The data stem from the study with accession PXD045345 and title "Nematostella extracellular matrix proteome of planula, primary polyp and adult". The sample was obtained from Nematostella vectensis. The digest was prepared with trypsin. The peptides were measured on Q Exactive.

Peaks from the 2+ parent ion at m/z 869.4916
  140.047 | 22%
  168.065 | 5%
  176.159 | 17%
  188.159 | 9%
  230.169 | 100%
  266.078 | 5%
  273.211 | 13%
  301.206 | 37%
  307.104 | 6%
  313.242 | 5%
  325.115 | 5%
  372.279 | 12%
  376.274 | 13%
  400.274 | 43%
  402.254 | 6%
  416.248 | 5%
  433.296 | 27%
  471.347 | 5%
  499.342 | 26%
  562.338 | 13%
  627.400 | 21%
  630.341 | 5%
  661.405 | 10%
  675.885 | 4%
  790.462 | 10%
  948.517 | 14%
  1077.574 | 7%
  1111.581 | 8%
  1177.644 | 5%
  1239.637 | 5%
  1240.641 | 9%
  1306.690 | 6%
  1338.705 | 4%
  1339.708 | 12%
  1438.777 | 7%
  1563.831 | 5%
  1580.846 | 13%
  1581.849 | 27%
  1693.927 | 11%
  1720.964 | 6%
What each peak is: y1 at 376.27 | y2 at 433.30 | y3 at 562.34 | y4 at 661.41 | y8 at 1111.58 | y9 at 1239.64 | y10 at 1338.71 | b1 at 301.21 | b2 at 400.27 | b3 at 499.34 | b4 at 627.40 | b5 at 790.46 | b8 at 1077.57 | a1 at 273.21 | a2 at 372.28 | a3 at 471.35 | tag ion at 230.17
Sequences that fit:
#1 (+229.16)-AVVQYTGEVEGK(+229.16) | 0.99
Share of listed intensity explained: 63%; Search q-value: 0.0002; Observed mass: 1736.969 Da